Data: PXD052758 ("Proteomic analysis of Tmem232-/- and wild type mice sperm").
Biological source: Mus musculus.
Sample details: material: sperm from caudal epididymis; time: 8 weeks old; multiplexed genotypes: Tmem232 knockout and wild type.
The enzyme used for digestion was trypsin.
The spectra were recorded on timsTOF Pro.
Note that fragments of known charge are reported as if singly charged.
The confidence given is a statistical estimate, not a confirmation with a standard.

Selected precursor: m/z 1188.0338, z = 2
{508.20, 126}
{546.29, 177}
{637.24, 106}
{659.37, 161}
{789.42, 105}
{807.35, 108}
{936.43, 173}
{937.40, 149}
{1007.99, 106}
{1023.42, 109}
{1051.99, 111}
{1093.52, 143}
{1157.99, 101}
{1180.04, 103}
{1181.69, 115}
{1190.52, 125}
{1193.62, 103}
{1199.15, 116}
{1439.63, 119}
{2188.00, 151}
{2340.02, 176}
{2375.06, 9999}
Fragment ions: b5 at 508.20; y4 at 546.29; b6 at 637.24; y5 at 659.37; b8 at 807.35; b10 at 1023.42; y9 at 1093.52; parent at 2375.06
Candidates, best first:
#1 EGSSFEGLESSTASSMELEELR - probable, 90%
PTMs: none
Molecular formula: C97H155N25O42S
Calculated monoisotopic mass: 2374.0482 Da
Bond coverage: 7 of 21
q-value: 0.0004
Source protein: Golgin subfamily A member 5 (Golga5, Q9QYE6)
Residues: 449-470
Taxon: Mus musculus
Order taken from the database: E1-F5, G7-L8, E9-S10, S11-A13, S14-E17, E19-R22